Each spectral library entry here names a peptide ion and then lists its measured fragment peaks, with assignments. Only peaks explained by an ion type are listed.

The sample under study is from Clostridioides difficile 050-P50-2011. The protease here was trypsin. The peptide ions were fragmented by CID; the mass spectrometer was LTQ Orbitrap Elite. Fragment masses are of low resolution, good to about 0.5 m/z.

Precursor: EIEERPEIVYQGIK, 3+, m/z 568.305
225.13	7	b2-H2O
304.72	8	y5 2+
317.22	4	y3
354.22	29	b3-H2O or y6 2+
410.94	10	y7 2+
433.24	9	b7-H2O 2+
445.31	10	y4
487.82	26	y12 3+
489.85	29	b8-H2O 2+
523.95	25	y9 2+
539.38	38	b9-H2O 2+
548.33	4	b9 2+
602.06	63	y10 2+
608.38	75	y5
609.39	15	y5 isotope
639.37	14	b5-H2O
666.60	88	y11 2+
707.44	60	y6
708.44	15	y6 isotope
713.53	16	b12-H2O 2+
722.15	14	y12-H2O 2+ or b12 2+
731.05	100	y12 2+
736.39	5	b6-H2O
770.07	9	b13-H2O 2+
820.56	9	y7
931.61	4	y8-H2O
1077.64	8	b9-H2O
1078.60	5	b9-H2O isotope
Confidence: 99%

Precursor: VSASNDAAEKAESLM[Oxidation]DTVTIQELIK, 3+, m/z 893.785
630.45	22	y5
743.61	30	y6
844.58	100	y7
869.18	26	b17 2+
918.32	27	y16 2+
943.59	42	y8
944.70	21	y8 isotope
982.56	24	y17 2+
1044.67	37	y9 or b11
1053.96	18	y19 2+
1111.45	23	y20 2+
1159.82	44	y10
1160.82	23	y10 isotope
1168.45	22	y21 2+
1267.26	31	b24 2+
Confidence: 99%

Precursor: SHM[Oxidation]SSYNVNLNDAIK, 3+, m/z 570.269
394.37	17	y7 2+
412.34	21	b7 2+
444.08	29	y8 2+
446.40	7	y4
461.87	100	b8 2+
501.14	20	y9 2+
518.86	30	b9 2+
546.27	8	b5
673.42	42	y6
674.46	12	y6 isotope
709.41	11	b6
782.16	33	b14 2+
787.50	95	y7
788.51	43	y7 isotope
823.37	25	b7
824.44	14	b7 isotope
922.44	7	b8
Confidence: 99%

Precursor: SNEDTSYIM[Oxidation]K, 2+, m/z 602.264
202.04	30	b2
294.18	28	y2
314.13	9	b3-NH3
331.20	28	b3
407.24	24	y3
429.19	21	b4-NH3
446.19	21	b4
529.28	7	b5-H2O
530.26	14	b5-NH3
531.29	6	b5-NH3 isotope
547.26	24	b5
570.17	71	y4
571.15	18	y4 isotope
593.15	97	prec-H2O 2+
617.25	5	b6-NH3
634.29	6	b6
657.36	69	y5
658.34	17	y5 isotope
758.43	78	y6
759.45	36	y6 isotope
780.33	11	b7-NH3
797.40	5	b7
873.43	84	y7
874.50	38	y7 isotope
910.45	10	b8
984.51	10	y8-H2O
1002.52	100	y8
1003.58	29	y8 isotope
1039.45	9	b9-H2O
1040.52	12	b9-NH3
Confidence: 99%